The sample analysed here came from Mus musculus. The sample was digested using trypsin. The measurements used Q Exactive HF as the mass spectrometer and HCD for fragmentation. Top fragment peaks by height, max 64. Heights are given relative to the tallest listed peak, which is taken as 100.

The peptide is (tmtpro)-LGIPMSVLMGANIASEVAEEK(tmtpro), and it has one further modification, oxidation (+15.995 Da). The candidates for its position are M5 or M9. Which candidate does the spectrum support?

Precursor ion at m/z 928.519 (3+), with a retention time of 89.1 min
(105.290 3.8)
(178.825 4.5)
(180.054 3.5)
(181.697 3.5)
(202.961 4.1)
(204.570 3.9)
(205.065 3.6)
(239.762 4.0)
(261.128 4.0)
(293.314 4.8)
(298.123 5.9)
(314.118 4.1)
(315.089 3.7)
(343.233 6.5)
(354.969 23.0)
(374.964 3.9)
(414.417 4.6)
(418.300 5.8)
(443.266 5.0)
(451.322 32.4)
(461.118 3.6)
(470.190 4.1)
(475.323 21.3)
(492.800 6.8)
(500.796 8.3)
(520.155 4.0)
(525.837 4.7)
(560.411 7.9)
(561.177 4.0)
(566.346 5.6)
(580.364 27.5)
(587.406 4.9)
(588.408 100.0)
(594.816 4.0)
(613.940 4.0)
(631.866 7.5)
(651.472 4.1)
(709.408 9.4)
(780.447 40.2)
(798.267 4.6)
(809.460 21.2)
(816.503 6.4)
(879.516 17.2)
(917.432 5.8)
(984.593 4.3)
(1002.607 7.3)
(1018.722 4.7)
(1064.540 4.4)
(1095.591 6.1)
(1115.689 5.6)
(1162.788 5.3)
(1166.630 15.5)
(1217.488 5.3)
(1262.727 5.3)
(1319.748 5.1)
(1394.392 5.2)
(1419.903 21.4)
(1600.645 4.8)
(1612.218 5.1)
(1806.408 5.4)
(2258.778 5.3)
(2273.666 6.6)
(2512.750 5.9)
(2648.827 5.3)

The modification must be on M9, not on M5, to fit b5 at 816.503, b7 at 1002.607 and b8 at 1115.689. It sits on M9: (tmtpro)-LGIPMSVLM(ox)GANIASEVAEEK(tmtpro).

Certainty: almost certain
Marked peaks:
205.07: internal M(ox)G
261.13: internal LM(ox)
418.30: b1
451.32: y1
475.32: b2
560.41: a3
580.36: y2
588.41: b3
709.41: y3
780.45: y4
816.50: b5
879.52: y5
984.59: b7-H2O
1002.61: b7
1095.59: y7
1115.69: b8
1166.63: y8
1262.73: b9
1319.75: b10